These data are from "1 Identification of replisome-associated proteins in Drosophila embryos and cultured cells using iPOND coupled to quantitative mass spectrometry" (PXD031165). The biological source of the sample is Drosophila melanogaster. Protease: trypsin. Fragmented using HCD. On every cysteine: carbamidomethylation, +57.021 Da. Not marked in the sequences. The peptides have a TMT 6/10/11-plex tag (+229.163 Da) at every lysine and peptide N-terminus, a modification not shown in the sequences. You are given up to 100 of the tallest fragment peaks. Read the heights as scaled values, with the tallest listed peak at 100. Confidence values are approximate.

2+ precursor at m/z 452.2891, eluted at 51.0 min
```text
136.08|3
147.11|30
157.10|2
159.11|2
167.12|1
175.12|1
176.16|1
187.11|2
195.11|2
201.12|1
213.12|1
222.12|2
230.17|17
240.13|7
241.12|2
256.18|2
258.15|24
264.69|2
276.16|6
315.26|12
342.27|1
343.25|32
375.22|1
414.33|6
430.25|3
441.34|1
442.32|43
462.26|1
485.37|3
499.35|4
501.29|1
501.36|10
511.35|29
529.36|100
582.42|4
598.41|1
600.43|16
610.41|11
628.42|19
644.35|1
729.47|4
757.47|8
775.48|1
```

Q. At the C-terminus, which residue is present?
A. L/I = leucine or isoleucine.

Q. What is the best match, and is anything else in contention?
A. LVSVGSI [very likely, 85%]

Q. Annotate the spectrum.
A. {"b3": 529.36, "b2": 442.32, "b1": 343.25, "b3-18": 511.35, "y3-18": 258.15, "b4": 628.42, "cleaved tag": 230.17, "a4": 600.43, "a1": 315.26, "b4-18": 610.41, "a3": 501.36, "y3": 276.16, "a2": 414.33, "internal VG": 157.10, "internal VS-28": 159.11, "internal VS": 187.11, "y5": 462.26, "y2-18": 201.12, "y4": 375.22}

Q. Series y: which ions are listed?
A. y3, y4 and y5.